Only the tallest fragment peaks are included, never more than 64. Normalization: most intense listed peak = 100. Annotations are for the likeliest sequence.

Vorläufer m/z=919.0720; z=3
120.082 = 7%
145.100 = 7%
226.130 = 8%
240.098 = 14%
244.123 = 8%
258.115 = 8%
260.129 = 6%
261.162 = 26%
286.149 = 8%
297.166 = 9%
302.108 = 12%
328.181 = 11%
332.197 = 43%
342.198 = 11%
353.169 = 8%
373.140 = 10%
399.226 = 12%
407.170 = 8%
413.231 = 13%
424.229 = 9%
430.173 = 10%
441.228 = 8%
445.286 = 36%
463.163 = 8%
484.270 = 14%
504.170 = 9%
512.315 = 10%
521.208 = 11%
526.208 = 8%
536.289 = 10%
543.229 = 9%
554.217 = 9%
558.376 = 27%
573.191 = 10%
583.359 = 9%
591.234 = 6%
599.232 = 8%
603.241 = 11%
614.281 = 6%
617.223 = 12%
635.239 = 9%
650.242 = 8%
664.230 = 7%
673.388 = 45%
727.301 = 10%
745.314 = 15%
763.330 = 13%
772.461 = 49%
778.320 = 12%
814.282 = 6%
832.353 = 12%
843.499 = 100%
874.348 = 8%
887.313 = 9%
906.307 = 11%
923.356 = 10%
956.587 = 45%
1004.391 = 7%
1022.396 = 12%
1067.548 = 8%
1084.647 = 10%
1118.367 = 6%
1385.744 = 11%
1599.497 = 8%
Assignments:
* 261.162 = y2
* 332.197 = y3
* 445.286 = y4
* 558.376 = y5
* 673.388 = y6
* 772.461 = y7
* 843.499 = y8
* 956.587 = y9
* 1084.647 = y10
* 1385.744 = y13
* 260.129 = b3
* 635.239 = b7
* 763.330 = b8
* 923.356 = b9
* 1022.396 = b10
* 244.123 = y2-NH3
* 328.181 = y6-H2O++
* 413.231 = y8-H2O++
* 617.223 = b7-H2O
* 745.314 = b8-H2O
* 906.307 = b9-NH3
* 1004.391 = b10-H2O
* 145.100 = a2
* 240.098 = int(EQ-H2O)
* 258.115 = int(EQ)
* 373.140 = int(DEQ)
* 399.226 = int(LAVD)
* 120.082 = imm F
Assignment: TASC[Carbamidomethyl]GGTQC[Carbamidomethyl]VNSFGDEQLAVDLLANK
Estimated confidence: confident, 99%
Alternative assignments: nothing close
Chemical formula: C113H183N33O43S2; Calculated mass: 2754.2589 Da; Cleavages seen: 15 of 25; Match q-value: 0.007; Precursor neutral mass: 2754.194 Da; Order taken from the database: T1-S3, C4-T7, N11-F13, G14-E16, N25-K26

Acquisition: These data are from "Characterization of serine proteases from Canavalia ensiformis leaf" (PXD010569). The sample was taken from Canavalia ensiformis. Recorded for this sample: run type: fraction series; material: leaf; extract: water extract, benzamidine-sepharose affinity eluate (serine protease enriched); fraction: gel band 11. The peptides result from digestion with trypsin. What were the spectra measured on? Q-Tof micro.